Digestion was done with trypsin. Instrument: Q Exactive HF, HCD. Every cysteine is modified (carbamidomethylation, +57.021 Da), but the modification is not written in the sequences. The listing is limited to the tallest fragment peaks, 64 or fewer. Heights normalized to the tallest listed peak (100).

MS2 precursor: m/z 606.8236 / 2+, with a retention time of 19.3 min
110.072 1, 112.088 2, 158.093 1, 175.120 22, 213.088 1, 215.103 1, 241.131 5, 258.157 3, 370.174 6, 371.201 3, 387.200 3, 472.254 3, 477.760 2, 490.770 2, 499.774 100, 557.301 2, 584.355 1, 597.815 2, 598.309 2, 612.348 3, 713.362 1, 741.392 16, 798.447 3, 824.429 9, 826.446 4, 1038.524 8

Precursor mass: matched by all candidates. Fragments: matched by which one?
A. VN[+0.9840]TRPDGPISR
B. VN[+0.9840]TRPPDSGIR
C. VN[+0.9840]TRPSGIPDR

Final answer: C, VN[+0.9840]TRPSGIPDR.

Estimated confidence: 0.99
Peak labels: 112.088 immonium R-NH3 | 158.093 y1-NH3 | 175.120 y1 | 213.088 PD internal | 215.103 b2 | 258.157 TR internal | 370.174 y3-NH3 | 371.201 y7++ | 387.200 y3 | 472.254 b4 | 490.770 y9-H2O++ | 499.774 y9++ | 557.301 y5 | 597.815 parent-H2O++ | 598.309 parent-NH3++ | 713.362 b7 | 741.392 y7 | 798.447 a8 | 826.446 b8 | 1038.524 b10